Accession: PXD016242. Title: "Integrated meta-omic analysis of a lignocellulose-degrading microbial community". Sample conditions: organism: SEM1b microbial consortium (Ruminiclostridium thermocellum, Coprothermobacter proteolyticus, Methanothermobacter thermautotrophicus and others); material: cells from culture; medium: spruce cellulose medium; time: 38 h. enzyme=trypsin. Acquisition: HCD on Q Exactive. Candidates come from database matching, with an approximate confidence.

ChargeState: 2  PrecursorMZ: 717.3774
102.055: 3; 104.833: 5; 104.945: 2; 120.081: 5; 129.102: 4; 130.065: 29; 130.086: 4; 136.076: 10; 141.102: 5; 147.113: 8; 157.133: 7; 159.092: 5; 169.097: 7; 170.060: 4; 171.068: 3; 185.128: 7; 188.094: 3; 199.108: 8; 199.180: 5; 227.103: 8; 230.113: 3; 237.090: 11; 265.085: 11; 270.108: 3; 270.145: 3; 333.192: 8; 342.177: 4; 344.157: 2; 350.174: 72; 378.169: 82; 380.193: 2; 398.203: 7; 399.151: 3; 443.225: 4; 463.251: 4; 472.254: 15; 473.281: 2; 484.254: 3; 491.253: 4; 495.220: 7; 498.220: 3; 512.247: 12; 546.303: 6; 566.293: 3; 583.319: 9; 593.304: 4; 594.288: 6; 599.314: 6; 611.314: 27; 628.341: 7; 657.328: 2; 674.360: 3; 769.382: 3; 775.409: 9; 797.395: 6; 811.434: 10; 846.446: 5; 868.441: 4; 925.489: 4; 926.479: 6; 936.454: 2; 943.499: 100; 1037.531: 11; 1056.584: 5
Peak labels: [(129.102, "y1-H2O"), (130.086, "y1-NH3"), (141.102, "int. PA-CO"), (147.113, "y1"), (159.092, "imm. W"), (169.097, "int. PA"), (230.113, "int. TQ"), (237.090, "a2"), (265.085, "b2"), (270.145, "int. PAT"), (333.192, "y2"), (342.177, "int. QNV"), (344.157, "int. TQN"), (350.174, "a3"), (378.169, "b3"), (398.203, "int. PATQ"), (443.225, "int. TQNV"), (463.251, "y8-H2O++"), (472.254, "y8++"), (491.253, "b4"), (512.247, "int. PATQN"), (546.303, "y4"), (611.314, "int. PATQNV"), (674.360, "y5"), (775.409, "y6"), (846.446, "y7"), (925.489, "y8-H2O"), (926.479, "y8-NH3"), (943.499, "y8"), (1056.584, "y9")]
Shortlist:
#1 C(triox)IIIPATQNVWK: fairly confident
Modifications: trioxidation on C1
Mass error: +1.3 ppm
Share of listed intensity explained: 69%
Source protein: 3-isopropylmalate dehydratase large subunit (leuC, L7VPK0)
Residues: 326-337